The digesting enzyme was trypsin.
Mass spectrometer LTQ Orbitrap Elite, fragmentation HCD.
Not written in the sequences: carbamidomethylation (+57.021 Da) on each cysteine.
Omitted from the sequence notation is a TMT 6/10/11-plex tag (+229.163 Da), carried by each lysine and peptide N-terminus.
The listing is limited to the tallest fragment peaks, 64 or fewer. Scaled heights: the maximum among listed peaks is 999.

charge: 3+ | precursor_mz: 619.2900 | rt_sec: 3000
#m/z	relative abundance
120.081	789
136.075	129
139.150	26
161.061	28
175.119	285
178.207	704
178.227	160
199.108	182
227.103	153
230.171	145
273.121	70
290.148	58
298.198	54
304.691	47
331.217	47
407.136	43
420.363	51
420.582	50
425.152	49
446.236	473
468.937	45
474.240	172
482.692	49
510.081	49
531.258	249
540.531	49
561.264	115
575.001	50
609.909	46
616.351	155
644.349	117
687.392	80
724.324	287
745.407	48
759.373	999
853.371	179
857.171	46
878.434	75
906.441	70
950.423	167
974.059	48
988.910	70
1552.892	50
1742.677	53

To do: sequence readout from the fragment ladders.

For precursor m/z 619.2900 and charge 3+: neutral mass 1854.848 Da.

In the y series, reading runs from the C-terminus and begins at water plus a proton (19.018):
y1 175.119: +156.101 = R
y2 290.148: +115.029 = D
y 446.236: +156.088 = a gap (could be R, or G + V, in either order)
y 561.264: +115.028 = D
y 724.324: +163.060 = Y
y 853.371: +129.047 = E
y 950.423: +97.052 = P
Going from the last y ion to the whole peptide (MH+): 905.43 = unidentified residues

We read the b series from the N-terminus, starting from a proton (1.007):
b2 474.240: +473.233 = a gap (could be D + E, or M(+15.99) + P, after taking off the terminal +229.16, in either order)
b3 531.258: +57.018 = G
b4 644.349: +113.091 = L/I
b5 759.373: +115.024 = D
b6 906.441: +147.068 = F

The steps fix <gap 473.233>GLDFPEYD<gap 156.088>DR, where a mass stands for residues that they leave open. Each L may be isoleucine.

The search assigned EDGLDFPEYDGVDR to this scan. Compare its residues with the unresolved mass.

473.233 = [TMT6plex]-ED (calculated 473.232)
156.088 = GV (calculated 156.090)
The peptide's calculated mass is 1854.847 Da.

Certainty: 99%
Fragment ions: {"y1": 175.119, "y2": 290.148, "y4": 446.236, "y5": 561.264, "y6": 724.324, "y7": 853.371, "y8": 950.423, "b2": 474.240, "b3": 531.258, "b4": 644.349, "b5": 759.373, "b6": 906.441, "y2-NH3": 273.121, "a1": 331.217, "a4": 616.351, "PE-CO internal": 199.108, "PE internal": 227.103, "imm(F)": 120.081, "imm(Y)": 136.075, "whole tag": 230.171}